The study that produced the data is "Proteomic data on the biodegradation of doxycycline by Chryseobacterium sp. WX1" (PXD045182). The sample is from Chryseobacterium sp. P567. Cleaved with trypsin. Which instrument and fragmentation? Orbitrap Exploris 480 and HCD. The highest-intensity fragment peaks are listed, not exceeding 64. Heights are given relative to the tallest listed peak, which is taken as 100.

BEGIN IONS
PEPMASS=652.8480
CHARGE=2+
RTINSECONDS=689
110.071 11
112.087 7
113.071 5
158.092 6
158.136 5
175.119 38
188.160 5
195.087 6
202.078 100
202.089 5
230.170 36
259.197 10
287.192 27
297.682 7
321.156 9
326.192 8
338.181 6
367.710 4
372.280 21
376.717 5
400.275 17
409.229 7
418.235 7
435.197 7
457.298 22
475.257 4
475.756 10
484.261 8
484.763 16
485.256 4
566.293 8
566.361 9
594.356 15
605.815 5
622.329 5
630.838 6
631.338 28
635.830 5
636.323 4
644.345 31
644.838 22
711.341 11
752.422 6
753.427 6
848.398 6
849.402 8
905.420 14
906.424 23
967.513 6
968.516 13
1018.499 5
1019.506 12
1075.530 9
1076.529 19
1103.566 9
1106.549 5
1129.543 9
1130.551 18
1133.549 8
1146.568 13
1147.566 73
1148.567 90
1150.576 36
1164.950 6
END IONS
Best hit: [TMT6plex]-GIGHGTTNYR
Probability: 0.99
Elemental formula: C53[13C]4H90N17[15N]O17
Matched intensity: 34%
Bonds covered: 8 of 9
Peak assignments: y1 (175.119), intact tag (230.170), b1 (287.192), b3 (457.298), a2 (372.280), b2 (400.275), b4 (594.356), y8 (905.420), y6 (711.341), imm. H (110.071), a1 (259.197), y2-NH3 (321.156), a4 (566.361), b8++ (484.261), b5++ (326.192), y3-NH3 (435.197), imm. R-NH3 (112.087), b7-H2O++ (418.235), y7 (848.398), y1-NH3 (158.092), b8 (967.513), b6 (752.422), y2 (338.181), y9 (1018.499), b6++ (376.717), b6-H2O++ (367.710), b8-H2O++ (475.257)